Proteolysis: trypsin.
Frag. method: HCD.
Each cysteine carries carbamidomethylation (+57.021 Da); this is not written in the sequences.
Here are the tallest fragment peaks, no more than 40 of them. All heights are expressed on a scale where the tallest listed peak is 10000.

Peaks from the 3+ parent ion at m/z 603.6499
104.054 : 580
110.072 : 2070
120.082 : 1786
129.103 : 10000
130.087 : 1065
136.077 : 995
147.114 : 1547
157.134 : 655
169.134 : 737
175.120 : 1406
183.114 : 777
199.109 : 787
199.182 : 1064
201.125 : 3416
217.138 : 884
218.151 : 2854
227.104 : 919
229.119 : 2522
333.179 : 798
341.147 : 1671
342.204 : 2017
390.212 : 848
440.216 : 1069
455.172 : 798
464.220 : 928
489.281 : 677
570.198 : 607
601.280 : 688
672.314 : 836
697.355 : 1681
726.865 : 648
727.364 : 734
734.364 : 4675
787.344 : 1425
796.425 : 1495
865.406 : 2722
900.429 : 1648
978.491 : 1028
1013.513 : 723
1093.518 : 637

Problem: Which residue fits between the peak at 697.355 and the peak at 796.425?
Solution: Spacing 99.070 -> valine (V), residue mass 99.068.

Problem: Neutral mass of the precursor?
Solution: In daltons, 1807.928, from (m/z − 1.00728) × 3.

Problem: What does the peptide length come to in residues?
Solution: 16 residues in total.

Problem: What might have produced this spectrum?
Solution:
1. DLKPENVLLDAHMN(deam)AK | very high, 99%

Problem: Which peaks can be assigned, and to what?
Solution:
ion	m/z
y1+	147.114
y2+	218.151
y3+	333.179
y4+	464.220
y5+	601.280
y6+	672.314
y7+	787.344
y8+	900.429
y9+	1013.513
y13++	726.865
b2+	229.119
b6+	697.355
b7+	796.425
y1-H2O+	129.103
y1-NH3+	130.087
a2+	201.125
internal PEN	341.147
internal LLD	342.204
internal PENV	440.216
internal DAHM	455.172
immonium M	104.054
immonium H	110.072
y13++ M+1	727.364

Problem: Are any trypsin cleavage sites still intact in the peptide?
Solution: There are none.

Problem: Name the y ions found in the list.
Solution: y1, y2, y3, y4, y5, y6, y7, y8, y9 and y13.

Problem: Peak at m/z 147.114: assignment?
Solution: The ion at m/z 147.114 is y1+, corresponding to the last residue (K), charge 1+.

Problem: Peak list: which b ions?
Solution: b2, b6 and b7.